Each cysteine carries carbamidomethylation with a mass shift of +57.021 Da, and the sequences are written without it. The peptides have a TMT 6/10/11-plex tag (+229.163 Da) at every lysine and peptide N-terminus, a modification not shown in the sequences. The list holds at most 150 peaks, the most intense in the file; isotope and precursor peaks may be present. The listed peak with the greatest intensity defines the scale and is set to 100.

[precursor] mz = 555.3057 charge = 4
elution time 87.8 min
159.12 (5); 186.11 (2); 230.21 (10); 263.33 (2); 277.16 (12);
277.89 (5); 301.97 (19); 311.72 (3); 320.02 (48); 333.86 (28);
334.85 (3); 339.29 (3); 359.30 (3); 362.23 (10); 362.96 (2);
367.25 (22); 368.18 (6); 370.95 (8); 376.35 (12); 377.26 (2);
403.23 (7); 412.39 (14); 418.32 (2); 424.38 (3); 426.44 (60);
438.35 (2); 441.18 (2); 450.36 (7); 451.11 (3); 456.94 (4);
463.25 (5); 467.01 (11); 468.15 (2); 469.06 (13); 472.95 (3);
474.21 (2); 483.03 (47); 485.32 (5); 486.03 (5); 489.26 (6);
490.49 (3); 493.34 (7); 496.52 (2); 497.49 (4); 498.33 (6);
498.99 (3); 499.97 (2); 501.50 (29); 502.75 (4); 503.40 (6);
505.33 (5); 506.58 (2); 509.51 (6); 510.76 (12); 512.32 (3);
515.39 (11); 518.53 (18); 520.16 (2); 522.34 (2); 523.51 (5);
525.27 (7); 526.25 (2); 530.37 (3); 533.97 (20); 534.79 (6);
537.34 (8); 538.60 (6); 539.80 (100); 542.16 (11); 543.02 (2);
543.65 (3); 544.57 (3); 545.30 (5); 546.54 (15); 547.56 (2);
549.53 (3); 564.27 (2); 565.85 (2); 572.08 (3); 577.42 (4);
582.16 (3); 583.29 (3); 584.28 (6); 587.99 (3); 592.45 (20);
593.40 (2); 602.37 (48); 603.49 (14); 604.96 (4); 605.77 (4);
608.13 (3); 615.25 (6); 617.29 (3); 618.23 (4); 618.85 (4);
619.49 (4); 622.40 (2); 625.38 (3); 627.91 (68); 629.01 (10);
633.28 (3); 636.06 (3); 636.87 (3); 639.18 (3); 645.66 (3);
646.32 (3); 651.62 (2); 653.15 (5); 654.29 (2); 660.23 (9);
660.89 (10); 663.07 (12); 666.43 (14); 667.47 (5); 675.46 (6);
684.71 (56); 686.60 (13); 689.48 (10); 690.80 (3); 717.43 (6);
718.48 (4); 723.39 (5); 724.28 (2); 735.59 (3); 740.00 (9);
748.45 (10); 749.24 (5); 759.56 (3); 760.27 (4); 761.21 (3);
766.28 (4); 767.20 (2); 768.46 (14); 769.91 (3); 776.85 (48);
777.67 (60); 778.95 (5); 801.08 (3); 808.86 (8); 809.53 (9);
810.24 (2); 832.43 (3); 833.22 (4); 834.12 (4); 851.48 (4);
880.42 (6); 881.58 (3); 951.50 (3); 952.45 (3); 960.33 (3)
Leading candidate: HWIGQLATLHDDPEK, 0.99
Modifications: only the fixed ones | Formula: C95[13C]8H158N24[15N]2O28 | Theoretical neutral mass: 2217.1948 Da | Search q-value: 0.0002 | From protein: Importin subunit beta-2 (PAPYR_4614, A0ABQ8UJC2) | Position in protein: 863-877
Interpreted peaks:
159.12: imm(W)
277.16: b2++
301.97: y3++
333.86: b3++
362.23: b4++
367.25: b1
368.18: b1 13C
376.35: y1
377.26: y1 13C
426.44: b5++
483.03: b6++
501.50: b11+++
505.33: y2
518.53: b7++ or y12+++
539.80: b12+++
542.16: y7++
592.45: y8++
602.37: y3
603.49: y3 13C
627.91: y9++
666.43: b3
667.47: b3 13C
684.71: y10++
717.43: y4
723.39: b4
724.28: b4 13C
748.45: y11++
776.85: y12++
808.86: b12++
832.43: y5
851.48: b5

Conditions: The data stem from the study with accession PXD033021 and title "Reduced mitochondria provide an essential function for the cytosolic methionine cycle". The biological source of the sample is Paratrimastix pyriformis. Sample details: material: cells; tmt channels: differential centrifugation subcellular fractions (LOPIT). Protease used: trypsin. MS2 spectra: CID, acquired on Orbitrap Fusion. The fragment scans are low resolution (about ±0.5 m/z).